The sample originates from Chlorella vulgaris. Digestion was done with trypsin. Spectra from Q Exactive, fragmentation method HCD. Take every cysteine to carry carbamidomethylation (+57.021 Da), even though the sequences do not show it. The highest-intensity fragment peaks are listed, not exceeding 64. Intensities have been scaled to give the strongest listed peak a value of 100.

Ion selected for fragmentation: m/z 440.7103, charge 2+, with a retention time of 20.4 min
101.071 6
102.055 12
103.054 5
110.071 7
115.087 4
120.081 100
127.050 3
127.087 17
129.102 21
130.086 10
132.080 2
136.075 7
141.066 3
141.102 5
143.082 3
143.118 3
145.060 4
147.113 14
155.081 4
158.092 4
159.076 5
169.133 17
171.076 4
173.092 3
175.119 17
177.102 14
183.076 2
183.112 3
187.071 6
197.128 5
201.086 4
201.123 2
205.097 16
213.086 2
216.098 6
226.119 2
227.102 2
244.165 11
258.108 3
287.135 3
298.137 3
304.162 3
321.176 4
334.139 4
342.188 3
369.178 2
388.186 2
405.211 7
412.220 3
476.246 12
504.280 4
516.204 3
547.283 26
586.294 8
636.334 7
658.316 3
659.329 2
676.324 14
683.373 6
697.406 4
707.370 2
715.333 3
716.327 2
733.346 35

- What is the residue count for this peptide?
  Number of residues: 8.

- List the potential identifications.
  FGEAATER (0.99)

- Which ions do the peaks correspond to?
  175.119 -> y1, 304.162 -> y2, 405.211 -> y3, 476.246 -> y4, 547.283 -> y5, 676.324 -> y6, 733.346 -> y7, 205.097 -> b2, 334.139 -> b3, 158.092 -> y1-17, 287.135 -> y2-17, 388.186 -> y3-17, 658.316 -> y6-18, 715.333 -> y7-18, 716.327 -> y7-17, 177.102 -> a2, 115.087 -> int(AA-28), 143.082 -> int(AA), 155.081 -> int(AT-18), 159.076 -> int(GE-28), 173.092 -> int(AT), 183.076 -> int(EA-18), 187.071 -> int(GE), 201.086 -> int(EA), 258.108 -> int(GEA), 102.055 -> imm. E, 120.081 -> imm. F

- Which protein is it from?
  Eukaryotic translation initiation factor 3 subunit G (D9Q98_000426, A0A9D4TYA9), residues 74 to 81.

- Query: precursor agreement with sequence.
  The error is -2.9 ppm, given a calculated m/z of 440.7116.

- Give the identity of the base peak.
  m/z 120.081 represents imm. F, namely the immonium ion of phenylalanine.